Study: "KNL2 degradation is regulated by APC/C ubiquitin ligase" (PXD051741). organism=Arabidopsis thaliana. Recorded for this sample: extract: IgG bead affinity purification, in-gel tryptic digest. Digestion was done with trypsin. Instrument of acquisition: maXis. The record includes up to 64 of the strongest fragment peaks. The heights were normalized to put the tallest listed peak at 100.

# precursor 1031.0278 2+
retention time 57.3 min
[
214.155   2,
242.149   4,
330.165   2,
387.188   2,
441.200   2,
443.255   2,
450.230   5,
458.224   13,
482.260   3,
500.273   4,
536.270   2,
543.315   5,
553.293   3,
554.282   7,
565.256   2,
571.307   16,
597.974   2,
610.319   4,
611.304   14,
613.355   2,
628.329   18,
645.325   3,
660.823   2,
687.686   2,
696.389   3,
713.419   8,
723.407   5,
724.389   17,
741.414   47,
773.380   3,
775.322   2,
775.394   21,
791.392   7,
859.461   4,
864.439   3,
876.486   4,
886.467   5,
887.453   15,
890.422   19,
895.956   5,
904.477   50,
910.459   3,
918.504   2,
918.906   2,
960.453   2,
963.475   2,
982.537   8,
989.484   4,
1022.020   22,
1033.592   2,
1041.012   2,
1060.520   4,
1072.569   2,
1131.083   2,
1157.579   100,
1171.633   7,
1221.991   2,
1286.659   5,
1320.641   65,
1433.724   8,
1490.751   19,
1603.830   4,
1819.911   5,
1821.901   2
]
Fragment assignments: y4 = 450.230, y5 = 565.256, y7 = 775.394, y8 = 890.422, y9 = 989.484, y10 = 1060.520, y11 = 1157.579, y12 = 1320.641, y12++ = 660.823, y13 = 1433.724, y14 = 1490.751, y15 = 1603.830, y17 = 1819.911, y17++ = 910.459, b2 = 242.149, b4 = 458.224, b5 = 571.307, b6 = 628.329, b7 = 741.414, b8 = 904.477, b10 = 1072.569, b11 = 1171.633, b12 = 1286.659, b4-NH3 = 441.200, b5-H2O = 553.293, b5-NH3 = 554.282, b6-H2O = 610.319, b6-NH3 = 611.304, b7-H2O = 723.407, b7-NH3 = 724.389, b8-H2O = 886.467, b8-NH3 = 887.453, a2 = 214.155, a5 = 543.315, a7 = 713.419, a8 = 876.486, p-H2O++ = 1022.020, internal ISE = 330.165, internal SELG = 387.188
Peptide: QISELGIYPAVDPLDSTSR
Estimated confidence: 99%
Share of listed intensity explained: 88%
Cleavages seen: 12 of 18
Measured neutral mass: 2060.041 Da
Order not shown by the fragments: Q1-I2, S3-E4, P13-L14, S16-R19